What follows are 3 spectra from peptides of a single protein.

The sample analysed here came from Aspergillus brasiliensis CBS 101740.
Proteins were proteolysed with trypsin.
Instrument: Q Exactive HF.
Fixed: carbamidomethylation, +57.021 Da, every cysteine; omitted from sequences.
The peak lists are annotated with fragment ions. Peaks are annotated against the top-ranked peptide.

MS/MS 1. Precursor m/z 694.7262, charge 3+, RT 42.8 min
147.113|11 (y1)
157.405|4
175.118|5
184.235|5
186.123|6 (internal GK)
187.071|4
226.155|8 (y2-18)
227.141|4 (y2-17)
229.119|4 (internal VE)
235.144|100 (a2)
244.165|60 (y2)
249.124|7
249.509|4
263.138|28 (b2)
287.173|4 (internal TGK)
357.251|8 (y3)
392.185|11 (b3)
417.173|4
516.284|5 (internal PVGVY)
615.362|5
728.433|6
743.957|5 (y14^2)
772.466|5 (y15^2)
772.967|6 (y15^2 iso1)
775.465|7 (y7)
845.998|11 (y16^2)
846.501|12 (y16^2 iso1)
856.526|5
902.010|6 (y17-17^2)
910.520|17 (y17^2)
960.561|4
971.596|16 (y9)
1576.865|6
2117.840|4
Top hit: YVEFGTTGKKPVGVYVLPK
Confidence: 0.99
Close rivals: nothing close

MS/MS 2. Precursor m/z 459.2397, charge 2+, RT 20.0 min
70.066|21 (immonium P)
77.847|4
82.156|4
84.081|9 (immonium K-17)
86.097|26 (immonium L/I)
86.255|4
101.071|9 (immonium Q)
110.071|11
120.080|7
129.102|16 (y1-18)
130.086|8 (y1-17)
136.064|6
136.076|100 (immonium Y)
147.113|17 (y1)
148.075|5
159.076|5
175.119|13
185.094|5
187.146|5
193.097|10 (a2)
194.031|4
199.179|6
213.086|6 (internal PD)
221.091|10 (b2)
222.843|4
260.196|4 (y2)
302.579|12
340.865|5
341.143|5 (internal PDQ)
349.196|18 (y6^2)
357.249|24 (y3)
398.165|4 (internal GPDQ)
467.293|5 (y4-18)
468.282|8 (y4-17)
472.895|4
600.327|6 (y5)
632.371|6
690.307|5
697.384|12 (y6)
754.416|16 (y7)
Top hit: YGPDQPLK
Confidence: 0.99
Close rivals: nothing close

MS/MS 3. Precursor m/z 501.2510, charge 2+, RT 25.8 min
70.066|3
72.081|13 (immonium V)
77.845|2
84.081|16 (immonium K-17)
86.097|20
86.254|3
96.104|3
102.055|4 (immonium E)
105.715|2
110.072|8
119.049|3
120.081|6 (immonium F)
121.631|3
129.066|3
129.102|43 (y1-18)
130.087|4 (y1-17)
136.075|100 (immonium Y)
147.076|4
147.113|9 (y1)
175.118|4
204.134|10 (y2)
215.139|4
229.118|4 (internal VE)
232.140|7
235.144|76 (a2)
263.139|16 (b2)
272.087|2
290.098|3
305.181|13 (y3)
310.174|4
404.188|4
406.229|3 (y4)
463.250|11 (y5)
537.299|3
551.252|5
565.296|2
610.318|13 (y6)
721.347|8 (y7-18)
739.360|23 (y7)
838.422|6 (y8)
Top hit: YVEFGTTGK
Confidence: 0.99
Close rivals: nothing close

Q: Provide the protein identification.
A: Adenosylhomocysteinase (ASPBRDRAFT_523937, A0A1L9UR08).

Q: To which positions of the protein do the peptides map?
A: YGPDQPLK (40-47), YVEFGTTGK (387-395), YVEFGTTGKKPVGVYVLPK (387-405).

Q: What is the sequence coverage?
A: The coverage comes to 27 of 449 residues, or 6%.